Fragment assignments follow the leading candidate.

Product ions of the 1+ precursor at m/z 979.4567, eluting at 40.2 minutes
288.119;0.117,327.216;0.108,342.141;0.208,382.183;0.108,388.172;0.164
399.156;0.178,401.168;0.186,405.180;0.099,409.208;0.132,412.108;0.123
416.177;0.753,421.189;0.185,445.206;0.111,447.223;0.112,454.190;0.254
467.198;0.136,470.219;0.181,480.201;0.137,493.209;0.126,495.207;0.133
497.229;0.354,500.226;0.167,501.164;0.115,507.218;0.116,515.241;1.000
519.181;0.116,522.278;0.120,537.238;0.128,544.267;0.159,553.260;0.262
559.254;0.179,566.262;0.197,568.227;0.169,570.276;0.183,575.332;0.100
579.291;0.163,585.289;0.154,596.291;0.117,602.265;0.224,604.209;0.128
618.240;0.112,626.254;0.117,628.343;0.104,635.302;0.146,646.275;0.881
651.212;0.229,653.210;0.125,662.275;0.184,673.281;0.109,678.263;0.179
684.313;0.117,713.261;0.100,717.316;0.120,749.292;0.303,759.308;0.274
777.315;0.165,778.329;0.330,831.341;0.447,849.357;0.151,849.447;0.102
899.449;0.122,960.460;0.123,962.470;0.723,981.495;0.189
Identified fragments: 288.12 = b3 | 416.18 = b4 | 515.24 = b5 | 646.28 = b6 | 777.32 = b7 | 399.16 = b4-NH3 | 497.23 = b5-H2O | 759.31 = b7-H2O | 831.34 = b8-NH3 | 962.47 = parent-NH3
Ranking:
- SEAQVMMAL [0.99]
Formula: C40H70N10O14S2 | Mass error: -2.1 ppm | Bond coverage: 5 of 8 | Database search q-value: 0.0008 | Residues the ladder does not order: S1-A3, A8-L9

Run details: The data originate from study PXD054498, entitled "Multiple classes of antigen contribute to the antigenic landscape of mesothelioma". Sample from Homo sapiens. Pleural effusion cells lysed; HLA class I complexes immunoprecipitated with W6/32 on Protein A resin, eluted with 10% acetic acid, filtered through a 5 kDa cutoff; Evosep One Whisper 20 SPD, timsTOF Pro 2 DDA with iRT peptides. Recorded for this sample: material: pleural effusion cells; clinical group: epithelioid malignant pleural mesothelioma; extract: HLA class I peptides (W6/32 immunoprecipitation). The peptides went into the measurement without being digested by a protease. Mass spectrometer: Bruker Daltonics timsTOF series.